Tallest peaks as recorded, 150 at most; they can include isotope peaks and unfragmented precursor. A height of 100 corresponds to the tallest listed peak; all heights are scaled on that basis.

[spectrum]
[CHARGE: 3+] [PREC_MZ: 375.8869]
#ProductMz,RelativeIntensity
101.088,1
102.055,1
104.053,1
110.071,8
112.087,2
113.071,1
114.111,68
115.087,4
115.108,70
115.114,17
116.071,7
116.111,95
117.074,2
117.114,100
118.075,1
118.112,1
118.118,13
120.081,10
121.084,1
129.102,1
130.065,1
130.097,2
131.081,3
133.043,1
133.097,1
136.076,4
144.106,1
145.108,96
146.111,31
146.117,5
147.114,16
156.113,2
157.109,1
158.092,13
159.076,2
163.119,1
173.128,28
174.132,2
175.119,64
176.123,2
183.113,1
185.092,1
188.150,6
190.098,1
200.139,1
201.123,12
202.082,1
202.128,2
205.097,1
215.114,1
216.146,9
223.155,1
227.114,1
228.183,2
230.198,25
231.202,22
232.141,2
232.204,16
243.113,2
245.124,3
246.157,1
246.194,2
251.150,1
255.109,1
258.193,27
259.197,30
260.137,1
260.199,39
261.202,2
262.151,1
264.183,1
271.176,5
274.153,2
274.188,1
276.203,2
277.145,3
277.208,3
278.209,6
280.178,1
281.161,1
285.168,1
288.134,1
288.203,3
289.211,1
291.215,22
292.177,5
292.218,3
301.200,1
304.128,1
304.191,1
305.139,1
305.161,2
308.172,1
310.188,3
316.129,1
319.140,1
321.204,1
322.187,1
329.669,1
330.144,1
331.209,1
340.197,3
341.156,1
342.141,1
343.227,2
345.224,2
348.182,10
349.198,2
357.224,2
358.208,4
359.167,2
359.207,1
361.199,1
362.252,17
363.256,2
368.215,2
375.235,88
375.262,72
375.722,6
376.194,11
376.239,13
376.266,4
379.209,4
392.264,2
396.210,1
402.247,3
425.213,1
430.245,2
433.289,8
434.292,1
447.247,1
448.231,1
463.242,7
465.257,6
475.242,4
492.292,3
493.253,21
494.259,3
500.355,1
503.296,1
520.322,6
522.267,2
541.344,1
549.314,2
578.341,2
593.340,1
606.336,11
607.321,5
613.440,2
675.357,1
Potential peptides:
1) [iTRAQ4plex]-FSNISAAK[iTRAQ4plex], very high
Modifications: an iTRAQ 4-plex tag on the N-terminus and an iTRAQ 4-plex tag on K8 | Molecular formula: C45[13C]6H84N12[15N]2O14 | Monoisotopic mass: 1124.6433 Da | Precursor mass error: -4.0 ppm | Bond coverage: 7 of 7 | Organism: Mus musculus | Precursor neutral mass: 1124.639 Da | Residues whose order the peaks leave open: none
Assigned peaks: reporter (114.111), reporter (115.108), reporter (115.114), reporter (116.111), reporter (117.114), reporter M+1 (118.118), imm. F (120.081), imm. F M+1 (121.084), tag ion (145.108), a1+ (264.183), y1-NH3+ (274.188), y1+ (291.215), b1+ (292.177), y1+ M+1 (292.218), y2-NH3+ (345.224), b2-H2O+ (361.199), y2+ (362.252), y2+ M+1 (363.256), b2+ (379.209), y3+ (433.289), y3+ M+1 (434.292), a3+ (465.257), b3-H2O+ (475.242), b3+ (493.253), b3+ M+1 (494.259), y4-NH3+ (503.296), y4+ (520.322), a4+ (578.341), b4+ (606.336), b5-H2O+ (675.357)

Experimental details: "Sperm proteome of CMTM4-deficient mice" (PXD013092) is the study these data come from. The sample originates from Mus musculus. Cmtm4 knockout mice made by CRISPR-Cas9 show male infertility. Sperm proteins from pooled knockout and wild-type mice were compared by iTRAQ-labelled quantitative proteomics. The sample: material: sperm; itraq mix: Cmtm4 knockout and wild type. The peptides result from digestion with trypsin. Instrument = Q Exactive.